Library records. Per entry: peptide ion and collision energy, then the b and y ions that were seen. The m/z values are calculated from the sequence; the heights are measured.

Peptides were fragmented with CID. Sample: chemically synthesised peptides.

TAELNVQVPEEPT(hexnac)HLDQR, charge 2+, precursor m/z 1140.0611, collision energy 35
418.204 20 y3+
529.262 10 b5+
531.289 10 y4+
628.330 50 b6+
668.347 30 y5+
756.389 50 b7+
855.457 210 b8+
932.955 20 y14++
952.510 40 b9+
989.497 20 y15++
1054.019 20 y16++
1069.527 200 y7+
1081.552 30 b10+
1198.570 40 y8+
1210.595 50 b11+
1327.612 10 y9+
1424.665 999 y10+
1523.734 130 y11+
1651.792 70 y12+
1750.861 20 y13+
1861.918 10 b15+
1976.945 100 b16+
1977.988 60 y15+

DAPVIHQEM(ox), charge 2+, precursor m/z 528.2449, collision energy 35
166.053 10 y1+
187.071 20 b2+
284.124 10 b3+
381.201 10 b7++
383.193 20 b4+
423.154 10 y3+
435.213 999 y7++
470.731 20 y8++
496.277 40 b5+
560.213 50 y4+
633.336 10 b6+
673.297 50 y5+
772.366 20 y6+
869.419 80 y7+
890.437 50 b8+

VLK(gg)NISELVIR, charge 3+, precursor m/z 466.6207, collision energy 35
175.119 90 y1+
213.160 160 b2+
228.152 20 b3++
250.681 80 y4++
288.203 430 y2+
315.203 30 y5++
341.716 170 b5++
358.719 180 y6++
385.232 300 b6++
387.271 759 y3+
415.261 50 y7++
449.753 240 b7++
455.298 150 b3+
500.355 629 y4+
506.295 470 b8++
555.830 150 b9++
569.341 60 b4+
593.351 999 y9++
612.372 50 b10++
629.398 619 y5+
649.893 60 y10++
682.425 190 b5+
716.430 240 y6+
769.457 80 b6+
898.499 120 b7+
1011.583 20 b8+

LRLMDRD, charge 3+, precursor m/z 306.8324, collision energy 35
134.045 10 y1+
135.600 21 b2++
192.142 41 b3++
203.090 31 y3++
257.662 41 b4++
268.610 93 y4++
270.192 185 b2+
290.146 93 y2+
325.152 216 y5++
383.277 330 b3+
393.226 82 b6++
403.203 834 y6++
405.173 999 y3+
514.317 21 b4+
536.213 93 y4+

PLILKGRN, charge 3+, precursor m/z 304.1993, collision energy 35
173.595 14 y3++
211.144 185 b2+
237.643 57 y4++
283.207 43 b5++
289.162 43 y2+
294.185 128 y5++
324.228 243 b3+
346.183 471 y3+
350.727 856 y6++
407.269 999 y7++
437.312 114 b4+
474.278 114 y4+
587.362 29 y5+

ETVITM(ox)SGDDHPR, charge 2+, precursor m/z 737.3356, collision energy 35
272.172 333 y2+
330.166 166 b3+
409.231 416 y3+
443.250 83 b4+
516.214 250 y9++
524.258 500 y4+
572.756 500 y10++
622.290 416 y11++
639.284 250 y5+
650.280 166 b12++
672.814 166 y12++
691.333 333 b6+
696.306 999 y6+
783.338 500 y7+
930.373 500 y8+
950.414 166 b9+
1031.421 916 y9+
1065.440 166 b10+
1144.505 166 y10+
1202.499 250 b11+
1299.552 166 b12+
1344.621 166 y12+

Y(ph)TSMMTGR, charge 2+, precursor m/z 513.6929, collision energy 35
175.119 100 y1+
232.140 190 y2+
333.188 559 y3+
341.654 10 y6++
345.085 410 b2+
392.178 70 y7++
432.117 150 b3+
464.229 669 y4+
563.157 140 b4+
595.269 230 y5+
682.301 999 y6+
694.198 230 b5+
783.349 40 y7+
795.245 140 b6+
852.267 90 b7+

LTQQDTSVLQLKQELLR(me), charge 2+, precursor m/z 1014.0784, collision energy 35
302.219 10 y2+
343.198 10 b3+
415.303 100 y3+
471.256 50 b4+
521.324 20 y8++
544.345 120 y4+
577.866 30 y9++
586.283 100 b5+
627.401 20 y10++
670.917 70 y11++
672.404 320 y5+
678.380 20 b12++
687.331 60 b6+
721.440 250 y12++
742.409 50 b13++
774.363 30 b7+
778.954 70 y13++
800.499 549 y6+
806.931 10 b14++
842.983 150 y14++
863.473 20 b15++
873.431 100 b8+
907.013 260 y15++
913.583 470 y7+
920.015 30 b16++
957.536 300 y16++
986.515 170 b9+
1041.641 519 y8+
1114.574 90 b10+
1154.726 999 y9+
1227.658 90 b11+
1253.794 340 y10+
1340.826 410 y11+
1355.753 10 b12+
1441.874 480 y12+
1483.812 80 b13+
1556.901 160 y13+
1612.854 110 b14+
1684.959 80 y14+
1725.938 30 b15+
1839.022 60 b16+

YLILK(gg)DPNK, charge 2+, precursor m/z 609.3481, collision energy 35
261.156 40 y2+
277.155 719 b2+
358.208 599 y3+
390.239 460 b3+
414.732 50 y6++
471.274 450 y7++
473.235 440 y4+
479.274 10 b7++
503.323 150 b4+
527.816 60 y8++
715.373 929 y5+
745.461 360 b5+
828.457 999 y6+
860.488 400 b6+
941.541 849 y7+
957.540 20 b7+
1054.625 20 y8+
1071.583 50 b8+

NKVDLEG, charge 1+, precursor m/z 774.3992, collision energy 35
243.145 120 b2+
342.214 150 b3+
457.241 280 b4+
532.261 50 y5+
570.325 699 b5+
660.356 80 y6+
699.367 999 b6+

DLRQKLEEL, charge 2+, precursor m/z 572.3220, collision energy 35
261.145 20 y2+
377.732 20 b6++
385.219 60 b3+
390.187 10 y3+
442.253 80 b7++
458.267 80 y7++
503.271 20 y4+
506.775 220 b8++
513.278 40 b4+
514.809 999 y8++
631.366 20 y5+
641.373 100 b5+
754.457 100 b6+
883.500 130 b7+
915.526 10 y7+